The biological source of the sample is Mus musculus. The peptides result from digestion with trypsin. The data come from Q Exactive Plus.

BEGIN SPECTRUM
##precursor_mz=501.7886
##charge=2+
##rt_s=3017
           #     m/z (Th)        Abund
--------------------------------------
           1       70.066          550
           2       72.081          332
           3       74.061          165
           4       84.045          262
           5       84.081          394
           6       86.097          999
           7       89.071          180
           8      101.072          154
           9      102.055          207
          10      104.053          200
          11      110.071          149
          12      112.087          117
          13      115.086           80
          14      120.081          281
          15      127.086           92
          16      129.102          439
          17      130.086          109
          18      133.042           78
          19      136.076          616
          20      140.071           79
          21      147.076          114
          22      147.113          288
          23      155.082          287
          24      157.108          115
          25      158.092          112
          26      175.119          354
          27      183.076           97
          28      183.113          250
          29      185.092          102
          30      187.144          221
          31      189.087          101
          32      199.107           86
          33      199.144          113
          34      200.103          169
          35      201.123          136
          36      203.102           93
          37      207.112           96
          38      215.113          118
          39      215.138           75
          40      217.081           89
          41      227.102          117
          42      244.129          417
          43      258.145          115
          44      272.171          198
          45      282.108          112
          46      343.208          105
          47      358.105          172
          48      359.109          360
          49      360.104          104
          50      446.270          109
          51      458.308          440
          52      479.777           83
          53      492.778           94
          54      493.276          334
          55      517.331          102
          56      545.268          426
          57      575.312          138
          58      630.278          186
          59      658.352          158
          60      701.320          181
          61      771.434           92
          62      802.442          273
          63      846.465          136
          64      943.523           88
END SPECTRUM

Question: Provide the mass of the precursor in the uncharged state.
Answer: From (m/z − 1.00728) × 2 we get 1001.563 Da.

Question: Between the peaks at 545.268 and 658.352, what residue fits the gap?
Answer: The peaks are 113.084 apart, matching leucine or isoleucine (L/I) with residue mass 113.084.

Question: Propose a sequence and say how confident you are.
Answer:
- RTATDLIGR (almost certain)

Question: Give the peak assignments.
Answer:
175.119 y1
458.308 y4
846.465 y8
545.268 b5
658.352 b6
771.434 b7
157.108 y1-H2O
158.092 y1-NH3
215.113 y2-NH3
207.112 b4-NH3^2
492.778 precursor-H2O^2
493.276 precursor-NH3^2
74.061 immonium T
86.097 immonium L/I
112.087 immonium R-NH3

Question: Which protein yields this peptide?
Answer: WD repeat-containing protein 7 (Wdr7, Q920I9), residues 1198 to 1206.